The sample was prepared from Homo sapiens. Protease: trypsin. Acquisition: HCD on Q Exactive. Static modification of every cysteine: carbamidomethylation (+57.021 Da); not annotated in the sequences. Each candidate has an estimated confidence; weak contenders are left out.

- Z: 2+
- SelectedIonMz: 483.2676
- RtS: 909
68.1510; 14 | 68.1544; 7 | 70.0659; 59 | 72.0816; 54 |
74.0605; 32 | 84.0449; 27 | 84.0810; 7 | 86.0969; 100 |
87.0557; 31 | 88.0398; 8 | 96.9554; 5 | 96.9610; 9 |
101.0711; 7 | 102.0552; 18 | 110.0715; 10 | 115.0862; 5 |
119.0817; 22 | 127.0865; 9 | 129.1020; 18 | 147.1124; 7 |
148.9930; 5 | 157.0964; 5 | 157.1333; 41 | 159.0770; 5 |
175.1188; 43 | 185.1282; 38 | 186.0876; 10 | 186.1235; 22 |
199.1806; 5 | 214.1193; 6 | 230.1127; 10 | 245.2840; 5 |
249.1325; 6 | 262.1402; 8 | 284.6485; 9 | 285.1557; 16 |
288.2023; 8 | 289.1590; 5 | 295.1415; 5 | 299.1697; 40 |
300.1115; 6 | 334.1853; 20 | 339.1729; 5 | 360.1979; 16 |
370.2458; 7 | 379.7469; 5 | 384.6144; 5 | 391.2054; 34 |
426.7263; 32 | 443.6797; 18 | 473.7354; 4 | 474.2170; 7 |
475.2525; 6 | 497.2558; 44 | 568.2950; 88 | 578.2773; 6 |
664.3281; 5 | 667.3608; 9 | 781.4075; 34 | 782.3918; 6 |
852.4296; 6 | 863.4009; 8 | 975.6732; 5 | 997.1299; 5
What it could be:
1. LANVAHANR - almost certain, 99%
Modifications: none | Elemental formula: C40H68N16O12 | Calculated monoisotopic mass: 964.5203 Da | Precursor error: +0.4 ppm | Intensity explained: 64% | Precursor neutral mass: 964.521 Da
Peak labels:
m/z 72.08: imm. V
m/z 86.10: imm. L/I
m/z 87.06: imm. N
m/z 110.07: imm. H
m/z 157.13: a2
m/z 175.12: y1
m/z 185.13: b2
m/z 186.09: internal-AN
m/z 186.12: internal-NV-CO
m/z 214.12: internal-NV
m/z 249.13: y4++
m/z 284.65: y5++
m/z 285.16: internal-ANV
m/z 289.16: y2
m/z 299.17: b3
m/z 334.19: y6++
m/z 360.20: y3
m/z 391.21: y7++
m/z 426.73: y8++
m/z 497.26: y4
m/z 568.30: y5
m/z 667.36: y6
m/z 781.41: y7
m/z 852.43: y8